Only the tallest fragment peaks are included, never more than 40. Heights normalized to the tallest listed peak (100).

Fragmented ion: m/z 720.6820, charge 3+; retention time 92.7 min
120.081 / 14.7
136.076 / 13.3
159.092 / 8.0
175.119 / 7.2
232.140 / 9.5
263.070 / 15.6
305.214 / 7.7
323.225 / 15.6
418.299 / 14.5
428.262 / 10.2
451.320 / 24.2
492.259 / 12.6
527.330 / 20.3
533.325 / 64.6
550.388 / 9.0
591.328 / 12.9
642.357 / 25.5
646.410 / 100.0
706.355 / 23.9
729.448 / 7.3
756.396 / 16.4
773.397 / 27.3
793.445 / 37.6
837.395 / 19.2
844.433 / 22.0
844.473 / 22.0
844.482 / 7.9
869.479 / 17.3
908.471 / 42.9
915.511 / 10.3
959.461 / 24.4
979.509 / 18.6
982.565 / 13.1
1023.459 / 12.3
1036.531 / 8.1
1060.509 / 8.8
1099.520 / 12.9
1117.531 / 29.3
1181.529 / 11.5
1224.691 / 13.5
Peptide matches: {"(tmtpro)-LDLM(ox)DAGTDAMDVLM(ox)GR": "almost certain, 99%"}
Formula: C82[13C]7H151N21[15N]2O32S3; Calculated mass: 2159.0233 Da; Error: +0.4 ppm; Intensity explained: 79%; Cleavages seen: 14 of 16; Source protein: Dynamin-1-like protein (Dnm1l, O35303); Taxon: Rattus norvegicus; Precursor neutral mass: 2159.024 Da
Peak assignments:
175.12,y1
232.14,y2
492.26,y4
591.33,y5
706.36,y6
837.40,y7
1023.46,y9
1181.53,y11
418.30,b1
533.33,b2
646.41,b3
793.45,b4
908.47,b5
979.51,b6
1036.53,b7
428.26,y4-CH4SO
527.33,y5-CH4SO
642.36,y6-CH4SO
773.40,y7-CH4SO
844.43,y8-CH4SO
959.46,y9-CH4SO
1060.51,y10-CH4SO
1117.53,y11-CH4SO
729.45,b4-CH4SO
844.47,b5-CH4SO
915.51,b6-CH4SO
263.07,internal-M(ox)D
305.21,whole tag

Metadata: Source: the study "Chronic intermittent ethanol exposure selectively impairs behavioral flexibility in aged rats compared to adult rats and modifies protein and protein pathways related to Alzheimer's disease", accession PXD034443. Biological source: Rattus norvegicus. Proteins were cut into peptides with trypsin. Run on Q Exactive HF.